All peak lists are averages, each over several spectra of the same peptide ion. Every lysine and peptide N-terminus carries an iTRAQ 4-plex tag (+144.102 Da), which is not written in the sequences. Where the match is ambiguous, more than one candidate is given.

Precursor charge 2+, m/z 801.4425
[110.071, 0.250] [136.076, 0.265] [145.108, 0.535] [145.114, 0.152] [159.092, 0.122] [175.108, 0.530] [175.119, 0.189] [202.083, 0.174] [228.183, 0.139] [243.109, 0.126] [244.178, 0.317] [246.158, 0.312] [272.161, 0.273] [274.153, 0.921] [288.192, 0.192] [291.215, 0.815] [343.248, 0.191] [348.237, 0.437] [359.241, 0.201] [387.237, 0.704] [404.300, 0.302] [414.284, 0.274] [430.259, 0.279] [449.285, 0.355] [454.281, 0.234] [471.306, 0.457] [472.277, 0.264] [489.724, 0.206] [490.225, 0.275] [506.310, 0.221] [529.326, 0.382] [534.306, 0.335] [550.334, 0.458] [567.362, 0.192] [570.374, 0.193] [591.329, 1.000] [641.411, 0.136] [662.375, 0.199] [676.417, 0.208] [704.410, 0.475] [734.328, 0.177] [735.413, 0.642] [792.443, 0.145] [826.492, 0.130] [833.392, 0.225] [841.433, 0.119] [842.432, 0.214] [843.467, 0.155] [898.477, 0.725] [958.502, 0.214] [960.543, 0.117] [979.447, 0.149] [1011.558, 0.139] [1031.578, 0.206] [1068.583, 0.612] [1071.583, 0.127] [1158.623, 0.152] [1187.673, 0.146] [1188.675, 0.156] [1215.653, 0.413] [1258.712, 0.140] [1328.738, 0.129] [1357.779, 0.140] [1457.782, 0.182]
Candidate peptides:
1. EIFGLYGQTTGK | firm, 99%
Modifications: only the fixed ones | Monoisotopic mass: 1600.8704 Da | Share of listed intensity explained: 53% | Backbone bonds with an ion: 10 of 11 | Order not fixed by the main ion series: G7-Q8
Marked peaks: 136.08 -> Imm-Y, 145.11 -> intact tag, 246.16 -> a1, 274.15 -> b1, 291.22 -> y1, 348.24 -> y2, 359.24 -> a2, 387.24 -> b2, 449.29 -> y3, 506.31 -> a3, 534.31 -> b3, 550.33 -> y4, 591.33 -> b4, 676.42 -> a5, 704.41 -> b5, 735.41 -> y6, 792.44 -> parent-H2O^2, 898.48 -> y7, 1011.56 -> y8, 1068.58 -> y9, 1215.65 -> y10, 1328.74 -> y11

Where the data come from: Taxonomy: Plasmodium falciparum. Fragmentation = HCD.